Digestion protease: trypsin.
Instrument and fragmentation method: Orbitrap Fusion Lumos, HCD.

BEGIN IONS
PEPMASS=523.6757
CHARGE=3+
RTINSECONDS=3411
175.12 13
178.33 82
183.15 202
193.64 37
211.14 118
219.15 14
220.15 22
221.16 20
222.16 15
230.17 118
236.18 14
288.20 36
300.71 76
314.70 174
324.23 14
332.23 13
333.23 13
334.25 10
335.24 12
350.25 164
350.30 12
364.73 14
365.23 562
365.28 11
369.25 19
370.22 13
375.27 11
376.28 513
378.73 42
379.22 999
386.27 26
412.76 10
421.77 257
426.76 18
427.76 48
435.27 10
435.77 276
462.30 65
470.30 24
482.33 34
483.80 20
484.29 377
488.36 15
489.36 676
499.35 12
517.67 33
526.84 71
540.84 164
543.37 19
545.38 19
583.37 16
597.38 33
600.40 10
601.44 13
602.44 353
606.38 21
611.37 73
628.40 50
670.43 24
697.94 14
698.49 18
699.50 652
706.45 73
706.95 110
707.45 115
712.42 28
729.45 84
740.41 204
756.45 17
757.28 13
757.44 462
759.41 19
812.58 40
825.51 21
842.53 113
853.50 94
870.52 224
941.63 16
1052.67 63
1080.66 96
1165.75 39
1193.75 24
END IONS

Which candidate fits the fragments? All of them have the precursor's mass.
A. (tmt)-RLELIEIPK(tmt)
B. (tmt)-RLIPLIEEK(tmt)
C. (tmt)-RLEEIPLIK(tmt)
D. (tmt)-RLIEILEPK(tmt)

Choose C, (tmt)-RLEEIPLIK(tmt).

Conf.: 99%
Fragment annotation:
376.28 → y1 +K(tmt)
489.36 → y2 +I
602.44 → y3 +L
699.50 → y4 +P
350.25 → y4++
812.58 → y5 +I
941.63 → y6 +E
386.27 → b1 +(tmt)-R
193.64 → b1++
499.35 → b2 +L
628.40 → b3 +E
314.70 → b3++
757.44 → b4 +E
379.22 → b4++
870.52 → b5 +I
435.77 → b5++
484.29 → b6++ +P
1080.66 → b7 +L
540.84 → b7++
1193.75 → b8 +I
597.38 → b8++
526.84 → y7-H2O++
1165.75 → y8-H2O
583.37 → y8-H2O++
482.33 → b2-NH3
611.37 → b3-NH3
740.41 → b4-NH3
370.22 → b4-H2O++
853.50 → b5-NH3
426.76 → b5-H2O++
600.40 → a3
729.45 → a4
842.53 → a5
1052.67 → a7
517.67 → parent-H2O+++
183.15 → IP-CO internal
211.14 → IP internal
324.23 → IPL internal
230.17 → intact tag